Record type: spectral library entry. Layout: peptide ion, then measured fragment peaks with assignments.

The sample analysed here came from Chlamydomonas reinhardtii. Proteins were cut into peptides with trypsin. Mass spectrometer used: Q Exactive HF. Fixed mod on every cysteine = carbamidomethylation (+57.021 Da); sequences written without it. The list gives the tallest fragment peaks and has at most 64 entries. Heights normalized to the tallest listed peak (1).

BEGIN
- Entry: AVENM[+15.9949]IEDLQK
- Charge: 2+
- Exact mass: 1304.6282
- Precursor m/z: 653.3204
    MZ=110.0714 | height=0.06
    MZ=129.1022 | height=0.19 | annotation=y1-H2O
    MZ=130.0862 | height=0.06 | annotation=y1-NH3
    MZ=136.0755 | height=0.10
    MZ=143.1176 | height=0.21 | annotation=a2
    MZ=147.1126 | height=0.09 | annotation=y1
    MZ=171.1125 | height=0.14 | annotation=b2
    MZ=175.1188 | height=0.17
    MZ=210.0249 | height=0.08
    MZ=210.7361 | height=0.04
    MZ=214.1176 | height=0.05
    MZ=218.1501 | height=0.04
    MZ=229.1183 | height=0.04
    MZ=240.1336 | height=0.05
    MZ=243.1335 | height=0.06
    MZ=249.1595 | height=0.06
    MZ=254.1497 | height=0.05
    MZ=258.1417 | height=0.08 | annotation=y2-NH3
    MZ=262.0844 | height=0.08
    MZ=268.1647 | height=0.08
    MZ=270.1057 | height=0.05
    MZ=272.1691 | height=0.04
    MZ=275.1709 | height=0.08 | annotation=y2
    MZ=282.1423 | height=0.05 | annotation=b3-H2O
    MZ=282.9939 | height=0.04
    MZ=286.6609 | height=0.08
    MZ=300.1554 | height=0.08 | annotation=b3
    MZ=309.1548 | height=0.04
    MZ=334.1079 | height=0.05
    MZ=355.0683 | height=0.10
    MZ=373.1165 | height=0.21
    MZ=388.2564 | height=0.14 | annotation=y3
    MZ=393.2483 | height=0.04
    MZ=400.6826 | height=0.06
    MZ=404.1502 | height=0.08
    MZ=461.2604 | height=0.14
    MZ=475.2587 | height=0.21
    MZ=503.2789 | height=0.14 | annotation=y4
    MZ=504.1709 | height=0.10
    MZ=527.2625 | height=0.12
    MZ=533.2455 | height=0.11
    MZ=555.2828 | height=0.17
    MZ=570.2488 | height=0.12
    MZ=572.3139 | height=1.00
    MZ=608.3231 | height=0.14
    MZ=614.3051 | height=0.15 | annotation=y5-H2O
    MZ=632.3203 | height=0.46 | annotation=y5
    MZ=643.3539 | height=0.91
    MZ=647.3293 | height=0.17
    MZ=699.4147 | height=0.43
    MZ=710.3362 | height=0.24
    MZ=724.3648 | height=0.21
    MZ=742.4197 | height=1.00
    MZ=745.4051 | height=0.51 | annotation=y6
    MZ=828.4553 | height=0.31
    MZ=848.4059 | height=0.23
    MZ=857.4129 | height=0.40
    MZ=869.3889 | height=0.32
    MZ=871.4540 | height=0.59
    MZ=942.4805 | height=0.34
    MZ=958.4301 | height=0.26
    MZ=976.4449 | height=0.51
    MZ=1071.5367 | height=0.50 | annotation=y9-CH4SO
    MZ=1302.7085 | height=0.77
END
Estimated probability: 99%

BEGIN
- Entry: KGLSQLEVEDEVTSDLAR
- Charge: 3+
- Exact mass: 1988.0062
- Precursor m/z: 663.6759
    MZ=102.0553 | height=0.02 | annotation=immonium E
    MZ=120.0811 | height=0.03
    MZ=129.1024 | height=0.04
    MZ=136.0757 | height=0.03
    MZ=147.1124 | height=0.03
    MZ=157.1335 | height=0.05
    MZ=161.0921 | height=0.02
    MZ=173.0915 | height=0.01
    MZ=175.1192 | height=0.07 | annotation=y1
    MZ=183.1120 | height=0.02
    MZ=185.1281 | height=0.06
    MZ=201.1235 | height=0.07
    MZ=211.1415 | height=0.02
    MZ=227.0655 | height=0.02
    MZ=229.1179 | height=0.03
    MZ=240.1329 | height=0.01
    MZ=243.1341 | height=0.01
    MZ=245.0771 | height=0.06
    MZ=254.1533 | height=0.01
    MZ=258.1465 | height=0.02
    MZ=286.1010 | height=0.04 | annotation=internal-TSD-H2O
    MZ=303.5157 | height=0.05
    MZ=303.5504 | height=0.02
    MZ=304.1117 | height=0.04 | annotation=internal-TSD
    MZ=312.1569 | height=0.02
    MZ=359.2394 | height=0.07 | annotation=y3
    MZ=399.1828 | height=0.05
    MZ=419.0428 | height=0.02
    MZ=423.1885 | height=0.03
    MZ=455.3509 | height=0.04
    MZ=468.0962 | height=0.06
    MZ=470.2241 | height=0.07
    MZ=474.2633 | height=0.07 | annotation=y4
    MZ=475.2592 | height=0.02
    MZ=485.2475 | height=0.08
    MZ=514.2963 | height=0.06 | annotation=b5
    MZ=546.2112 | height=0.05
    MZ=550.2678 | height=0.12
    MZ=556.2851 | height=0.14
    MZ=561.2982 | height=0.32 | annotation=y5
    MZ=589.3705 | height=0.02
    MZ=627.3215 | height=0.19
    MZ=669.3399 | height=0.09
    MZ=702.4055 | height=0.09
    MZ=728.3735 | height=0.70
    MZ=756.4189 | height=0.30 | annotation=b7
    MZ=761.4108 | height=0.37 | annotation=y7
    MZ=773.4433 | height=0.13
    MZ=832.4232 | height=0.10
    MZ=841.4589 | height=0.46
    MZ=855.4949 | height=0.20 | annotation=b8
    MZ=873.4445 | height=0.14
    MZ=890.4507 | height=0.15 | annotation=y8
    MZ=916.4368 | height=0.13
    MZ=941.5275 | height=0.44
    MZ=956.4879 | height=0.57
    MZ=1005.4802 | height=0.24 | annotation=y9
    MZ=1008.5352 | height=0.15
    MZ=1043.5157 | height=0.91
    MZ=1099.5502 | height=0.25 | annotation=b10
    MZ=1144.5629 | height=1.00
    MZ=1215.5869 | height=0.23 | annotation=y11-H2O
    MZ=1228.5931 | height=0.39 | annotation=b11
    MZ=1325.6720 | height=0.53
END
Estimated probability: 99%

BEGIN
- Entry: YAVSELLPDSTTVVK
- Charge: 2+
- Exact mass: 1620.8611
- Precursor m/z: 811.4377
    MZ=120.0810 | height=0.02
    MZ=129.1021 | height=0.01 | annotation=y1-H2O
    MZ=136.0758 | height=0.02 | annotation=immonium Y
    MZ=147.1127 | height=0.01 | annotation=y1
    MZ=175.1192 | height=0.01
    MZ=185.1654 | height=0.01
    MZ=199.0704 | height=0.01 | annotation=internal-SE-H2O
    MZ=201.1232 | height=0.01 | annotation=internal-TV
    MZ=207.1121 | height=0.04 | annotation=a2
    MZ=210.6838 | height=0.01
    MZ=210.7229 | height=0.02
    MZ=217.0801 | height=0.02 | annotation=internal-SE
    MZ=229.1187 | height=0.02
    MZ=235.1075 | height=0.12 | annotation=b2
    MZ=262.1194 | height=0.01
    MZ=283.1411 | height=0.02
    MZ=300.1185 | height=0.02 | annotation=internal-PDS
    MZ=329.8408 | height=0.02
    MZ=330.1636 | height=0.05 | annotation=internal-SEL
    MZ=331.3140 | height=0.02
    MZ=345.2454 | height=0.02
    MZ=345.2480 | height=0.01 | annotation=y3
    MZ=358.9826 | height=0.02
    MZ=397.4867 | height=0.03
    MZ=446.2948 | height=0.05 | annotation=y4
    MZ=466.1943 | height=0.04
    MZ=502.2089 | height=0.04
    MZ=540.7304 | height=0.01
    MZ=583.2692 | height=0.07
    MZ=601.2820 | height=0.08 | annotation=internal-PDSTTV
    MZ=634.3813 | height=0.08 | annotation=y6
    MZ=749.3547 | height=0.08
    MZ=813.3235 | height=0.12
    MZ=816.9100 | height=0.11
    MZ=846.4596 | height=1.00 | annotation=y8
    MZ=857.4178 | height=0.10
    MZ=959.5328 | height=0.14 | annotation=y9
    MZ=1073.5940 | height=0.13
END
Estimated probability: 99%

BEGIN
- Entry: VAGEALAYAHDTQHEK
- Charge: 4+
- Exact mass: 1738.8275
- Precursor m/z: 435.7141
    MZ=102.0554 | height=0.03 | annotation=immonium E
    MZ=110.0716 | height=0.06 | annotation=immonium H
    MZ=136.0757 | height=0.06 | annotation=immonium Y
    MZ=143.1178 | height=0.03 | annotation=a2
    MZ=157.1333 | height=0.02
    MZ=159.0766 | height=0.03
    MZ=171.1129 | height=0.03 | annotation=b2
    MZ=175.1191 | height=0.07
    MZ=185.1286 | height=0.02
    MZ=201.0871 | height=0.02
    MZ=209.1037 | height=0.03
    MZ=235.1075 | height=0.03
    MZ=246.1563 | height=0.07
    MZ=251.1503 | height=0.02
    MZ=256.1650 | height=0.02 | annotation=internal-ALA
    MZ=258.1082 | height=0.11 | annotation=internal-AGE
    MZ=258.1446 | height=0.03 | annotation=y2-H2O
    MZ=267.1084 | height=0.02
    MZ=303.1452 | height=0.03
    MZ=329.1462 | height=0.04 | annotation=internal-AGEA
    MZ=333.1569 | height=0.03
    MZ=366.1892 | height=0.05
    MZ=367.1830 | height=0.02
    MZ=373.1354 | height=0.05
    MZ=383.2151 | height=0.42
    MZ=410.2010 | height=0.02 | annotation=b5-H2O
    MZ=413.2139 | height=0.07 | annotation=y3
    MZ=421.2215 | height=0.02
    MZ=449.2152 | height=0.03
    MZ=474.2155 | height=0.02 | annotation=y8-H2O^2+
    MZ=496.2989 | height=0.43
    MZ=513.3877 | height=0.03
    MZ=514.7734 | height=0.02
    MZ=527.2230 | height=0.03
    MZ=535.2592 | height=0.03
    MZ=558.2290 | height=0.04
    MZ=563.2566 | height=0.17
    MZ=609.3823 | height=0.09
    MZ=619.3243 | height=0.04
    MZ=619.3696 | height=0.03
    MZ=642.3214 | height=0.12 | annotation=y5
    MZ=656.8192 | height=0.03 | annotation=y11^2+
    MZ=657.3212 | height=0.05
    MZ=664.3036 | height=0.29
    MZ=675.2739 | height=0.06
    MZ=692.3004 | height=1.00
    MZ=748.3090 | height=0.04
    MZ=757.3472 | height=0.33 | annotation=y6
    MZ=760.3677 | height=0.03
    MZ=778.3903 | height=0.09
    MZ=805.3798 | height=0.41
    MZ=819.3418 | height=0.05
    MZ=857.4353 | height=0.02
    MZ=891.4694 | height=0.08
    MZ=894.4062 | height=0.57 | annotation=y7
    MZ=919.4594 | height=0.09
    MZ=965.4386 | height=0.32
    MZ=965.4441 | height=0.13 | annotation=y8
    MZ=972.4510 | height=0.06
    MZ=1127.5084 | height=0.30
    MZ=1128.4967 | height=0.10 | annotation=y9
    MZ=1181.5236 | height=0.07 | annotation=y10-H2O
    MZ=1199.5433 | height=0.43 | annotation=y10
    MZ=1301.6790 | height=0.15
END
Estimated probability: 99%